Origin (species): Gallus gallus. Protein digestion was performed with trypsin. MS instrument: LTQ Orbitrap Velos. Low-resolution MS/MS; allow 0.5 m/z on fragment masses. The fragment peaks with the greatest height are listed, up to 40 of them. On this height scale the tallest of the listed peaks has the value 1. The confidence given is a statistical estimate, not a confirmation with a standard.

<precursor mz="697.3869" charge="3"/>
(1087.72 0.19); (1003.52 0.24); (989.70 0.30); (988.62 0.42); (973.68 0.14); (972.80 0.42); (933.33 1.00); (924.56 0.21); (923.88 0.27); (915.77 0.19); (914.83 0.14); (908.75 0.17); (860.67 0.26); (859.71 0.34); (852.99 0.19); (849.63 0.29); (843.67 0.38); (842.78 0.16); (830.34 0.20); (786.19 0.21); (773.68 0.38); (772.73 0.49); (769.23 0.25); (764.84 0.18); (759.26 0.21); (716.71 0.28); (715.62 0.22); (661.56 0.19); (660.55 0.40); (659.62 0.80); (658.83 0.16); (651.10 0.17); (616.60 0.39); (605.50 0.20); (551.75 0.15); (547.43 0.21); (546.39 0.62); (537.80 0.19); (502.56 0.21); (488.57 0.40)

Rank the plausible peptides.
FIKGAVGC[Carbamidomethyl]GIVESILNWVK
Assignment confidence: firm, 99%

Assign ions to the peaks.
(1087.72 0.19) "y9+"; (1003.52 0.24) "b10+"; (989.70 0.30) "y8+ 13C"; (988.62 0.42) "y8+"; (973.68 0.14) "none"; (972.80 0.42) "none"; (933.33 1.00) "none"; (924.56 0.21) "none"; (923.88 0.27) "none"; (915.77 0.19) "y17++"; (914.83 0.14) "none"; (908.75 0.17) "none"; (860.67 0.26) "none"; (859.71 0.34) "y7+"; (852.99 0.19) "none"; (849.63 0.29) "none"; (843.67 0.38) "none"; (842.78 0.16) "y16-H2O++ or y7-NH3+"; (830.34 0.20) "b16++"; (786.19 0.21) "none"; (773.68 0.38) "none"; (772.73 0.49) "y6+"; (769.23 0.25) "none"; (764.84 0.18) "none"; (759.26 0.21) "none"; (716.71 0.28) "b14++"; (715.62 0.22) "none"; (661.56 0.19) "none"; (660.55 0.40) "y5+ 13C"; (659.62 0.80) "y5+"; (658.83 0.16) "none"; (651.10 0.17) "b13-H2O++"; (616.60 0.39) "b6+ or b12++"; (605.50 0.20) "none"; (551.75 0.15) "none"; (547.43 0.21) "y4+ 13C"; (546.39 0.62) "y4+"; (537.80 0.19) "none"; (502.56 0.21) "b10++"; (488.57 0.40) "none"

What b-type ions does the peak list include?
b10, b14 and b16.

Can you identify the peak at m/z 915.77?
m/z 915.77 corresponds to y17++, i.e. the last 17 residues (KGAVGCGIVESILNWVK), charge 2+.

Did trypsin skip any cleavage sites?
missed=1; after K3.

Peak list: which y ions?
y4, y5, y6, y7, y8, y9 and y17.